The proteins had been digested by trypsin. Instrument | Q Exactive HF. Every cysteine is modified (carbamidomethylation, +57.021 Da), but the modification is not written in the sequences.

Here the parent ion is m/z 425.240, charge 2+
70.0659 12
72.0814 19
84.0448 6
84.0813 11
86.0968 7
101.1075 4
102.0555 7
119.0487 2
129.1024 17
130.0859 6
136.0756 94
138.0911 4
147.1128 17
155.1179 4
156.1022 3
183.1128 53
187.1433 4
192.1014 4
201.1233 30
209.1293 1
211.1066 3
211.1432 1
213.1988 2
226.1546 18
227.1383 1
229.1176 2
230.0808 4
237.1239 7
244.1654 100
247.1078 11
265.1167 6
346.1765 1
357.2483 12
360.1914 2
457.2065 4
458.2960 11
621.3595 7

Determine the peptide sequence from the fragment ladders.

Precursor neutral mass is 848.465 Da (m/z 425.240, charge state 2+).

y series (read from the C-terminus; start 19.018, water plus a proton):
y1 147.1128: +128.0950 = K
y2 244.1654: +97.0526 = P
y3 357.2483: +113.0829 = L/I
y4 458.2960: +101.0477 = T
y5 621.3595: +163.0635 = Y
From: last y ion; to: whole peptide (MH+); difference: 228.11 = possibly D + L/I, or E + V, or M + P (order not shown)

From these steps alone: [228.11 Da]YTLPK. I and L are not distinguished.

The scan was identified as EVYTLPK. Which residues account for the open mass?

228.11 Da is EV, whose residues add up to 228.111.
Total: 848.464 Da calculated, 848.465 Da from the precursor.

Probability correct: 0.99
Peak assignments: 70.0659 [P immonium], 72.0814 [V immonium], 84.0448 [E-H2O immonium], 84.0813 [K-NH3 immonium], 86.0968 [L/I immonium], 101.1075 [K immonium], 102.0555 [a1], 129.1024 [y1-H2O], 130.0859 [y1-NH3], 136.0756 [Y immonium], 147.1128 [y1], 201.1233 [a2], 211.1066 [b2-H2O], 211.1432 [LP internal], 226.1546 [y2-H2O], 227.1383 [y2-NH3], 229.1176 [b2], 237.1239 [YT-CO internal], 244.1654 [y2], 247.1078 [YT-H2O internal], 265.1167 [YT internal], 357.2483 [y3], 458.2960 [y4], 621.3595 [y5]